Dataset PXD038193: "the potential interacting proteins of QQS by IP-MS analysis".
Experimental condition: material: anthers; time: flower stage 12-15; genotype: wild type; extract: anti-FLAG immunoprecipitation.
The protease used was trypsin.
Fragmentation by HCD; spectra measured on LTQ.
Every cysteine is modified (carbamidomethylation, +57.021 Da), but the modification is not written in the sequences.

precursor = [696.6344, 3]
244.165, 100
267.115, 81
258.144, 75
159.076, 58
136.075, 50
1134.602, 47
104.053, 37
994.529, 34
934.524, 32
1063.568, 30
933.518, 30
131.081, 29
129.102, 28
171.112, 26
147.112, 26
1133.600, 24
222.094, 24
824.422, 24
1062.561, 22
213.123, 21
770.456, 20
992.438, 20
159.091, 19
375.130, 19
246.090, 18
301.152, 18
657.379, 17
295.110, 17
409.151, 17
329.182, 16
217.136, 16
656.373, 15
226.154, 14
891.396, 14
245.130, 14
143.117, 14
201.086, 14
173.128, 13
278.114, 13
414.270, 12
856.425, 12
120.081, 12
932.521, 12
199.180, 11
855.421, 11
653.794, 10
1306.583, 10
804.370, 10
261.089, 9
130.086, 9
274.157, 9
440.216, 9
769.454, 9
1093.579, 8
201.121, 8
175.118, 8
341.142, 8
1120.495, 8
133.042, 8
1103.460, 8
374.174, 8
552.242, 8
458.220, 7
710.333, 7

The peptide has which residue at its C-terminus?
K, lysine.

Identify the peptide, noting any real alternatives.
MYNMELWQTSGHADNYK (0.99)

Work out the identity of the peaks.
147.112 y1, 374.174 y6 2+, 804.370 y7, 891.396 y8, 992.438 y9, 1120.495 y10, 1306.583 y11, 653.794 y11 2+, 710.333 y12 2+, 295.110 b2, 409.151 b3, 129.102 y1-H2O, 130.086 y1-NH3, 1103.460 y10-NH3, 552.242 y10-NH3 2+, 267.115 a2, 375.130 int. NME, 104.053 imm. M, 136.075 imm. Y, 159.091 imm. W

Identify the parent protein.
Threonine--tRNA ligase, mitochondrial 1 (THRRS, O04630), residues 371 to 387.

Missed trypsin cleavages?
It has none.

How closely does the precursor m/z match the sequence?
Calc. m/z 696.6365, error -3.0 ppm.